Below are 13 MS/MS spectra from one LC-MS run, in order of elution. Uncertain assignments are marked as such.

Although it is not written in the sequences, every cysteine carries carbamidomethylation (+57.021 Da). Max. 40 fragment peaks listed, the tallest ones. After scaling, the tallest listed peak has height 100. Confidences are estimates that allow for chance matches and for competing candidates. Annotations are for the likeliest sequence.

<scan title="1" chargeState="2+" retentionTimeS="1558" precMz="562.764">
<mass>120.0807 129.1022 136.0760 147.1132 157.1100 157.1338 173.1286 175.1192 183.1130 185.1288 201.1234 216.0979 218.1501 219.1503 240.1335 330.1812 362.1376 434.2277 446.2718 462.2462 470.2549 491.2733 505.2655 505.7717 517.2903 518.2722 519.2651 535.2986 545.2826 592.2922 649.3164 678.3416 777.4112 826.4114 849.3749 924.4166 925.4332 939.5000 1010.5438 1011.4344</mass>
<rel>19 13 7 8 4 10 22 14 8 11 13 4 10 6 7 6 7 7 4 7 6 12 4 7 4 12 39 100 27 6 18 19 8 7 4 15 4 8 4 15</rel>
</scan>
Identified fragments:
* 147.1132 = y1
* 218.1501 = y2
* 434.2277 = y4
* 505.2655 = y5
* 592.2922 = y6
* 649.3164 = y7
* 924.4166 = y9
* 1011.4344 = y10
* 201.1234 = b2
* 129.1022 = y1-H2O
* 849.3749 = y8-H2O
* 183.1130 = b2-H2O
* 240.1335 = b3-H2O
* 173.1286 = a2
* 216.0979 = int(GSA)
Candidate sequences: {"ISGW(diox)GSASEAK": "90%"}

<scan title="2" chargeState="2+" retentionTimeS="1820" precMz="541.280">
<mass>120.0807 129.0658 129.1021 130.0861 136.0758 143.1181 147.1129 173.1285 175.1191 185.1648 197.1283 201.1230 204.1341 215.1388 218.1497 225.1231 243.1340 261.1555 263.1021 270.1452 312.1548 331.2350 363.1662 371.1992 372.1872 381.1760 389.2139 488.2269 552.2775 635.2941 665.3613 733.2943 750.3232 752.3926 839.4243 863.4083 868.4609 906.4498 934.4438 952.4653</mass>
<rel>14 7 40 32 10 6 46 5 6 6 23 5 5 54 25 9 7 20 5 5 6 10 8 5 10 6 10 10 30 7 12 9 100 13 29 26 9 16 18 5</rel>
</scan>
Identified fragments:
* 147.1129 = y1
* 218.1497 = y2
* 331.2350 = y3
* 488.2269 = b4
* 635.2941 = b5
* 750.3232 = b6
* 863.4083 = b7
* 934.4438 = b8
* 129.1021 = y1-H2O
* 130.0861 = y1-NH3
* 201.1230 = y2-NH3
* 733.2943 = b6-NH3
* 906.4498 = a8
* 263.1021 = int(FD)
* 120.0807 = F immonium
Candidate sequences: {"REMAFDLAK via the M+1 peak": "99%"}

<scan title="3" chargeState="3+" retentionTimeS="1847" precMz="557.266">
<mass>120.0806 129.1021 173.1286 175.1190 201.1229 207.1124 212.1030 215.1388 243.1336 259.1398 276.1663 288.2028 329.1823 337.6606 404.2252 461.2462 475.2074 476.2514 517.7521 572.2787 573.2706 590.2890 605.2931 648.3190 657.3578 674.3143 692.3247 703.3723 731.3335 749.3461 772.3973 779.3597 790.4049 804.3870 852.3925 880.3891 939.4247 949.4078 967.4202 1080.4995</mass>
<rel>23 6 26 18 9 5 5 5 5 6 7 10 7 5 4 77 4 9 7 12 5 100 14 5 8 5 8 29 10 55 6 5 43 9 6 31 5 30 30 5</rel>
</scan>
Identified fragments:
* 175.1190 = y1
* 276.1663 = y2
* 404.2252 = y3
* 461.2462 = y4
* 590.2890 = y5
* 703.3723 = y6
* 790.4049 = y7
* 329.1823 = b3
* 476.2514 = b4
* 605.2931 = b5
* 692.3247 = b6
* 749.3461 = b7
* 880.3891 = b8
* 967.4202 = b9
* 1080.4995 = b10
* 259.1398 = y2-NH3
* 572.2787 = y5-H2O
* 772.3973 = y7-H2O
* 674.3143 = b6-H2O
* 337.6606 = b6-H2O 2+
* 731.3335 = b7-H2O
* 949.4078 = b9-H2O
* 475.2074 = b9-H2O 2+
* 852.3925 = a8
* 939.4247 = a9
* 173.1286 = int(SL-CO)
* 201.1229 = int(SL)
* 215.1388 = int(LE-CO)
* 243.1336 = int(LE)
* 120.0806 = F immonium
Candidate sequences: {"KGE(me)FESGMSLEGQTR": "65%", "K(me)GEFESGMSLEGQTR": "20%"}
Same sequence; the site is what is uncertain.

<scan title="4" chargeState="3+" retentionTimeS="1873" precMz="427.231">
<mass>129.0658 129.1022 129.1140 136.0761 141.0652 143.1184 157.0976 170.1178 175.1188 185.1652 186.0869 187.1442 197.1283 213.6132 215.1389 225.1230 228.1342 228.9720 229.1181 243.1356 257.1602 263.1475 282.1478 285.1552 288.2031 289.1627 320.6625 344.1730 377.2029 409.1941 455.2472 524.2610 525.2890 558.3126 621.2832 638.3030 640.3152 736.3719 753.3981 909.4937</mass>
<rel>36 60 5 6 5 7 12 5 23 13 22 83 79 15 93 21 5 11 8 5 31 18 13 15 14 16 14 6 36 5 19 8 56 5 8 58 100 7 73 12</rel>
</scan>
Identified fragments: -
Candidate sequences: no reliable match

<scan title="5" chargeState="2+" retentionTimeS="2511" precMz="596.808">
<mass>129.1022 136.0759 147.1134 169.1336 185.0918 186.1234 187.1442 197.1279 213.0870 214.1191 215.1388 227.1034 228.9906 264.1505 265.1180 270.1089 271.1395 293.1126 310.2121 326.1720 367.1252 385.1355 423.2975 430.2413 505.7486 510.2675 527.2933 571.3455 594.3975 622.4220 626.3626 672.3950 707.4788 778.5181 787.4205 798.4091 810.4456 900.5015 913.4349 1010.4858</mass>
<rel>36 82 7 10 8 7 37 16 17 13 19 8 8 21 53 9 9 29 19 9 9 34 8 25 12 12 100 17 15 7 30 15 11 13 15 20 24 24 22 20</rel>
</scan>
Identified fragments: -
Candidate sequences: none found

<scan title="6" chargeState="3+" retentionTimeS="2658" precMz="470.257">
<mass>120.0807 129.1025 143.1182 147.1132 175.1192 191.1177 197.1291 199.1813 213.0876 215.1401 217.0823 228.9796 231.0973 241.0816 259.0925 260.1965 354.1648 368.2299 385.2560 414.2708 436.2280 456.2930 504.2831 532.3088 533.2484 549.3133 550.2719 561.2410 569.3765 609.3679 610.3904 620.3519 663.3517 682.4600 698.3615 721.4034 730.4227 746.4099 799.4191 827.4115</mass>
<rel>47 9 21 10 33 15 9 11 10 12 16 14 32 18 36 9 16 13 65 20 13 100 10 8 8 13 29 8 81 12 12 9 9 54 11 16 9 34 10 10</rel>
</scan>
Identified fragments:
* 175.1192 = y1
* 436.2280 = y3
* 550.2719 = y4
* 663.3517 = y5
* 532.3088 = b4
* 746.4099 = b6
* 533.2484 = y4-NH3
* 215.1401 = a2
* 504.2831 = int(K(me)FVD)
* 120.0807 = F immonium
Candidate sequences: {"LEK(me)FVDINNFR": "60%", "LE(me)KFVDINNFR": "20%"}
Same sequence; the site is what is uncertain.

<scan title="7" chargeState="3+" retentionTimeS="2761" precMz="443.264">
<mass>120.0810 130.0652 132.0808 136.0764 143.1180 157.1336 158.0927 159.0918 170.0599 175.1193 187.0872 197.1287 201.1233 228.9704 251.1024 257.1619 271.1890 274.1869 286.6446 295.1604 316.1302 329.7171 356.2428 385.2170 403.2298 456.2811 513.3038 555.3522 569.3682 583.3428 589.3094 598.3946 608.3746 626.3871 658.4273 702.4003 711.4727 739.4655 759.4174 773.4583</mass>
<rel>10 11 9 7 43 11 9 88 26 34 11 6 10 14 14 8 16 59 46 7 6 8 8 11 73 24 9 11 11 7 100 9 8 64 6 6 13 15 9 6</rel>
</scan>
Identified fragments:
* 175.1193 = y1
* 274.1869 = y2
* 403.2298 = y3
* 589.3094 = y4
* 295.1604 = y4 2+
* 702.4003 = y5
* 759.4174 = y6
* 456.2811 = b4
* 569.3682 = b5
* 626.3871 = b6
* 739.4655 = b7
* 158.0927 = y1-NH3
* 257.1619 = y2-NH3
* 385.2170 = y3-H2O
* 286.6446 = y4-NH3 2+
* 608.3746 = b6-H2O
* 157.1336 = a2
* 598.3946 = a6
* 711.4727 = a7
* 316.1302 = int(WE)
* 159.0918 = W immonium
Candidate sequences: {"ALK(me)EIGLWEVR": "65%", "ALKE(me)IGLWEVR": "20%"}
Same sequence; the site is what is uncertain.

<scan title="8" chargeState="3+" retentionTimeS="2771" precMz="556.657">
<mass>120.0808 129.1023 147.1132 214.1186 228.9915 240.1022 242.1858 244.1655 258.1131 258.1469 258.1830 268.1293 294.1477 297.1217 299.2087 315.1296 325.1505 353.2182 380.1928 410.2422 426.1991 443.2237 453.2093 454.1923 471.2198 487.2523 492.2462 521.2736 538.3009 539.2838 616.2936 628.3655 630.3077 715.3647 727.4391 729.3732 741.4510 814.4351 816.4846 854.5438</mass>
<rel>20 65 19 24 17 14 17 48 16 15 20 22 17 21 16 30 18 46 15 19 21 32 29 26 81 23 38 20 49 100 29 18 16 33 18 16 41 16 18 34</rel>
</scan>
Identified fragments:
* 147.1132 = y1
* 244.1655 = y2
* 487.2523 = y5
* 616.2936 = y6
* 715.3647 = y7
* 814.4351 = y8
* 628.3655 = b6
* 741.4510 = b7
* 854.5438 = b8
* 129.1023 = y1-H2O
* 258.1469 = int(GSL)
Candidate sequences: {"KE(me)IVGSLLVVEGGEPK": "40%", "K(me)EIVGSLLVVEGGEPK": "15%"}
Same sequence; the site is what is uncertain.

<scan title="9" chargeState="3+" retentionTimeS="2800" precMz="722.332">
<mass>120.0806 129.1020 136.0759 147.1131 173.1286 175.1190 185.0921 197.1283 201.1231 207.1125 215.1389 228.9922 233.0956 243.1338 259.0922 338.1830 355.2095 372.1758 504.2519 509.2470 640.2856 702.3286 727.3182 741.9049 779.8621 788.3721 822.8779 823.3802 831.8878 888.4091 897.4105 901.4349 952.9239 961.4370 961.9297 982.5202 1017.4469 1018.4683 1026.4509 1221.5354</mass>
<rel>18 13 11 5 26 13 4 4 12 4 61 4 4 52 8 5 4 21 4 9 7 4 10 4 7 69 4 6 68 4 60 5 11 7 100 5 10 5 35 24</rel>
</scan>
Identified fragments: -
Candidate sequences: not identified

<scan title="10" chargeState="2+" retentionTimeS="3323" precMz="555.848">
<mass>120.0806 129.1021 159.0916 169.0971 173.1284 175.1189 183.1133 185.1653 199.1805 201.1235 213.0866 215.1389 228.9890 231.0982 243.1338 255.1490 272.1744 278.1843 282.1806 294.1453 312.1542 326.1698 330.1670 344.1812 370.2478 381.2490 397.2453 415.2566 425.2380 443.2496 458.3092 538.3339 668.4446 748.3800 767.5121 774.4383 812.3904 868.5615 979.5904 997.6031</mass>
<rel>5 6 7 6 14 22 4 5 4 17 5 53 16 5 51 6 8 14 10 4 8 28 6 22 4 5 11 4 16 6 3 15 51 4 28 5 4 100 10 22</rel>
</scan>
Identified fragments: -
Candidate sequences: no peptide assigned

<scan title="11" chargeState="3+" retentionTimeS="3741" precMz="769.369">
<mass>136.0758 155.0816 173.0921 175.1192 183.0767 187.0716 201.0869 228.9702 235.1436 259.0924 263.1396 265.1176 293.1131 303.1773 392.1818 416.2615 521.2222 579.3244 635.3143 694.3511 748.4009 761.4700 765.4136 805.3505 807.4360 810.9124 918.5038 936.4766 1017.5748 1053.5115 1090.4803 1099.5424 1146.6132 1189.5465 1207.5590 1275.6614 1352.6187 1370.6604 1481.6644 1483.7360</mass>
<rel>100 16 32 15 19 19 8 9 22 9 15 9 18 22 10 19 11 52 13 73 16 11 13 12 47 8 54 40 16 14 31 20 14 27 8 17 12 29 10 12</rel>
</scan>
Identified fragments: -
Candidate sequences: not identified

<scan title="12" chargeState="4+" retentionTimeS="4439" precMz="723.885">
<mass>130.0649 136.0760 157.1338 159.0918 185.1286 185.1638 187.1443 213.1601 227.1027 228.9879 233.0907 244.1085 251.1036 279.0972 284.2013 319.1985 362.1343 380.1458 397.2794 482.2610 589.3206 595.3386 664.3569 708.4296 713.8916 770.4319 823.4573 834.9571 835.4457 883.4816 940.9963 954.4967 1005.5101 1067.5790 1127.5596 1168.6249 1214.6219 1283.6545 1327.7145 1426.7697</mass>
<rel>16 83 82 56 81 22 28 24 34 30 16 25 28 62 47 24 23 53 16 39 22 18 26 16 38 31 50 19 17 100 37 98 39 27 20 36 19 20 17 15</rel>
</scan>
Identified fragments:
* 1214.6219 = y10
* 1327.7145 = y11
* 664.3569 = y11 2+
* 1426.7697 = y12
* 713.8916 = y12 2+
* 770.4319 = y13 2+
* 834.9571 = y14 2+
* 883.4816 = y15 2+
* 589.3206 = y15 3+
* 940.9963 = y16 2+
* 1005.5101 = y17 2+
* 185.1286 = b2
* 284.2013 = b3
* 397.2794 = b4
* 1127.5596 = b11
* 1067.5790 = y9-H2O
* 157.1338 = a2
* 185.1638 = int(IV-CO)
* 213.1601 = int(IV)
* 227.1027 = int(PE)
* 244.1085 = int(GW)
* 159.0918 = W immonium
Candidate sequences: {"AIVLATAGWEDPEIVLEAQK(me)MISEHK": "20%", "AIVLATAGWEDPEIVLE(me)AQKMISEHK": "5%", "AIVLATAGWEDPEIVLEAQKMISE(me)HK": "5%"}
Same sequence; the site is what is uncertain.

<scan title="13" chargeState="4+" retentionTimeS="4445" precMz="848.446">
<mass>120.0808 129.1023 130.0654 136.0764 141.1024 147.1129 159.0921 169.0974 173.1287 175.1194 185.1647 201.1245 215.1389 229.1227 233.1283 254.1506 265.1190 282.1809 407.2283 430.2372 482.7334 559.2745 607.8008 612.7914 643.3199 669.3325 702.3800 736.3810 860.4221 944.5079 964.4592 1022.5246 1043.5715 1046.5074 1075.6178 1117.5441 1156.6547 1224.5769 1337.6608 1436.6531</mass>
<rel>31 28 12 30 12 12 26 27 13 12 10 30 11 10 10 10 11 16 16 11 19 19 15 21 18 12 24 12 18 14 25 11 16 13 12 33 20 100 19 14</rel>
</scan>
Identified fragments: -
Candidate sequences: not identified

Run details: The digestion used trypsin. Recorded with HCD fragmentation (instrument: Orbitrap Exploris 480).